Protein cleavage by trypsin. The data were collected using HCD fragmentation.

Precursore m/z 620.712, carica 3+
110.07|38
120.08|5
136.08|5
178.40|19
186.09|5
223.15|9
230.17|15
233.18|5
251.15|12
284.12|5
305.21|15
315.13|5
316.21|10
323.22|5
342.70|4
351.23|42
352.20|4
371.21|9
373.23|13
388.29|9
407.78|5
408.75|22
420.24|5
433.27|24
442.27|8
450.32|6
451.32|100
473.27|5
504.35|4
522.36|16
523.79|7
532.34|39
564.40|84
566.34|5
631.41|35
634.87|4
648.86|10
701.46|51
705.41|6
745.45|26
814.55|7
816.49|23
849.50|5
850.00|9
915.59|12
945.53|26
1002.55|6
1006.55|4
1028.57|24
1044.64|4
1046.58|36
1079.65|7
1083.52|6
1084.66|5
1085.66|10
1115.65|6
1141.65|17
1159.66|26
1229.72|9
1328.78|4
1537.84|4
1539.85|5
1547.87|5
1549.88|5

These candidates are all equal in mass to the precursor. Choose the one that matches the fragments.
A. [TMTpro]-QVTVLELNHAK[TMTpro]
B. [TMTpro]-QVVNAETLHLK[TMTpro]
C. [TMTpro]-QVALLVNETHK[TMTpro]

Option B. Matched b and y ions per candidate: 6 for A, 20 for B and 5 for C.

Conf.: secure, 99%
Annotated peaks: 110.07 H immonium, 186.09 int NA, 223.15 int LH-CO, 251.15 int LH, 305.21 intact tag, 315.13 int NAE, 351.23 y3++, 352.20 int TLH, 407.78 y4++, 433.27 b1+, 451.32 y1+, 504.35 a2+, 532.34 b2+, 564.40 y2+, 631.41 b3+, 648.86 b9++, 701.46 y3+, 705.41 b10++, 745.45 b4+, 814.55 y4+, 816.49 b5+, 915.59 y5+, 945.53 b6+, 1028.57 b7-H2O+, 1044.64 y6+, 1046.58 b7+, 1141.65 b8-H2O+, 1159.66 b8+, 1229.72 y8+, 1328.78 y9+